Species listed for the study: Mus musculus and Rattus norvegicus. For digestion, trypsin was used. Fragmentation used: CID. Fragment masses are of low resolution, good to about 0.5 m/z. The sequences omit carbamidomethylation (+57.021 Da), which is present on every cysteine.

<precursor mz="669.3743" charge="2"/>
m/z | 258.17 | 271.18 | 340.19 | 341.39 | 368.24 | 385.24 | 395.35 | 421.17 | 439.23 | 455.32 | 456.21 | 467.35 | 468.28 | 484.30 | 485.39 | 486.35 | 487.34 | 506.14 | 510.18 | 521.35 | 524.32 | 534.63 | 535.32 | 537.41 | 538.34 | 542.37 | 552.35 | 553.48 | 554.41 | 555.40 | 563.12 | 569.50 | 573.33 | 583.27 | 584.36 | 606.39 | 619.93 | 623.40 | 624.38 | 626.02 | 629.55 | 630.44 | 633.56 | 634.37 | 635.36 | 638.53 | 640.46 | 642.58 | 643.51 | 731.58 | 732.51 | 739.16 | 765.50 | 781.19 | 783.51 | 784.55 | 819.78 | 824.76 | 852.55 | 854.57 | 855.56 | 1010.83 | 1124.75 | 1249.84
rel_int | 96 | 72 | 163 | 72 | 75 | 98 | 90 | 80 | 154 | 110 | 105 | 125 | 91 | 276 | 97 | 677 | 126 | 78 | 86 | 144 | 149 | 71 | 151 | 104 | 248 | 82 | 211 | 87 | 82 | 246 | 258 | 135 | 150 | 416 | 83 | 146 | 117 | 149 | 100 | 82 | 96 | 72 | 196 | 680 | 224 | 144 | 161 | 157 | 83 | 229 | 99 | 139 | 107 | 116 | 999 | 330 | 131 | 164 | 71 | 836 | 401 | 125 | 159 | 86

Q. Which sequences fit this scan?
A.
1. VNNK[Formyl]ALPSPIEK - very likely

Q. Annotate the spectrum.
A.
- y2-H2O, 258.17
- b4-NH3, 467.35
- b4, 484.30
- b4 13C, 485.39
- y4, 486.35
- y4 13C, 487.34
- y9^2, 506.14
- b5-H2O, 537.41
- b5-NH3, 538.34
- b5 or y5-H2O, 555.40
- y10^2, 563.12
- y5, 573.33
- y11^2, 619.93
- a6, 640.46
- b7, 765.50
- y7, 783.51
- y7 13C, 784.55
- b8, 852.55
- y8, 854.57
- y8 13C, 855.56
- y10, 1124.75

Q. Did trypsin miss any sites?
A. No.